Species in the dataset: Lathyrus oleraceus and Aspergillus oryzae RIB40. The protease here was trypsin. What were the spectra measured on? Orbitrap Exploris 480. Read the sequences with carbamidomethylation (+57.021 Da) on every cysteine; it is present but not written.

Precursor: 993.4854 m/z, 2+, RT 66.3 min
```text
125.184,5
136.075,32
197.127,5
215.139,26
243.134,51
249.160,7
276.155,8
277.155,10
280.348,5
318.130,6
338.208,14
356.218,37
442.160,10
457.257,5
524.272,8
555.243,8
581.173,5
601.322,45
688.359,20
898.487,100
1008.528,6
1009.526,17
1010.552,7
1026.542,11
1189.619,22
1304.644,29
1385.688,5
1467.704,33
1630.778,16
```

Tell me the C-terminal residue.
Lysine, written K.

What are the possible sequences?
ELLYYDYQPLSPEVEK
Posterior probability: 99%
Also possible: nothing close

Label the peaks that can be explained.
898.487 y8
243.134 b2
601.322 y5
356.218 b3
1467.704 y12
136.075 imm(Y)
1304.644 y11
215.139 a2
1189.619 y10
688.359 y6
1009.526 y9-NH3
1630.778 y13
338.208 b3-H2O
1026.542 y9
277.155 internal LY
442.160 internal YYD
276.155 y2
555.243 internal LYYD
524.272 internal PLSPE
249.160 internal LY-CO
1008.528 y9-H2O
1385.688 b11

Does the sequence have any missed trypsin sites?
None were missed.